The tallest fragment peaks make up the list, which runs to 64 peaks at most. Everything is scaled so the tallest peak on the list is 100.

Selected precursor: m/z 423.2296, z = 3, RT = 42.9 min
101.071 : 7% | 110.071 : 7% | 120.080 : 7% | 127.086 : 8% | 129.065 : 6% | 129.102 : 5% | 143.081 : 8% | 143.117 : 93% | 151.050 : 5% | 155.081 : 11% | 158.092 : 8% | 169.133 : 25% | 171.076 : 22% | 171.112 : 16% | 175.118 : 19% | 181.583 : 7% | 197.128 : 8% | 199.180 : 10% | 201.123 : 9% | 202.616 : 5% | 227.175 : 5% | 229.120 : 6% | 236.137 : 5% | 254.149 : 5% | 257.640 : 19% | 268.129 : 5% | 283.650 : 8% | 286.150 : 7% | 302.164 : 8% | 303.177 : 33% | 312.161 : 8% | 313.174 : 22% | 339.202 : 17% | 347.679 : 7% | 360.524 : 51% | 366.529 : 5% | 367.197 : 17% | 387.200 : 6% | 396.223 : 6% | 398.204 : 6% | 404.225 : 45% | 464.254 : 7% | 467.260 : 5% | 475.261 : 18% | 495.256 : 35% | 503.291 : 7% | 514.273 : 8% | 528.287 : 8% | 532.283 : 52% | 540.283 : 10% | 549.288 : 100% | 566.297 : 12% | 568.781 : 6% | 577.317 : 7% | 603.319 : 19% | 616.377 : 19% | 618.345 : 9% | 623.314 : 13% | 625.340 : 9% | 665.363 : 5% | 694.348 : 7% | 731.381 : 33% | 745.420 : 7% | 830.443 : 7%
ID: QLPPSAATVNNR
Match confidence: 80%
Neutral mass: 1266.667 Da
Explained peaks:
101.071 : 7% a1 | 110.071 : 7% ? | 120.080 : 7% ? | 127.086 : 8% ? | 129.065 : 6% ? | 129.102 : 5% ? | 143.081 : 8% ? | 143.117 : 93% ? | 151.050 : 5% ? | 155.081 : 11% ? | 158.092 : 8% y1-NH3 | 169.133 : 25% ? | 171.076 : 22% ? | 171.112 : 16% ? | 175.118 : 19% y1 | 181.583 : 7% ? | 197.128 : 8% ? | 199.180 : 10% ? | 201.123 : 9% ? | 202.616 : 5% ? | 227.175 : 5% ? | 229.120 : 6% ? | 236.137 : 5% ? | 254.149 : 5% ? | 257.640 : 19% ? | 268.129 : 5% ? | 283.650 : 8% ? | 286.150 : 7% ? | 302.164 : 8% y5(2+) | 303.177 : 33% ? | 312.161 : 8% ? | 313.174 : 22% ? | 339.202 : 17% b3 | 347.679 : 7% ? | 360.524 : 51% ? | 366.529 : 5% ? | 367.197 : 17% ? | 387.200 : 6% ? | 396.223 : 6% ? | 398.204 : 6% ? | 404.225 : 45% ? | 464.254 : 7% ? | 467.260 : 5% ? | 475.261 : 18% ? | 495.256 : 35% ? | 503.291 : 7% ? | 514.273 : 8% ? | 528.287 : 8% ? | 532.283 : 52% ? | 540.283 : 10% ? | 549.288 : 100% ? | 566.297 : 12% ? | 568.781 : 6% ? | 577.317 : 7% ? | 603.319 : 19% y5 | 616.377 : 19% ? | 618.345 : 9% ? | 623.314 : 13% ? | 625.340 : 9% ? | 665.363 : 5% b7 | 694.348 : 7% ? | 731.381 : 33% ? | 745.420 : 7% ? | 830.443 : 7% ?

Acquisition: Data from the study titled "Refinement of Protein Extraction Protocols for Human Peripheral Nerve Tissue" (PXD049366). Sample organism: Homo sapiens. Conditions of this sample: material: sural nerve tissue, fresh frozen; extract: 8 M urea, Bioruptor sonication. Proteins were digested with trypsin. Instrument and fragmentation method: Orbitrap Eclipse, HCD.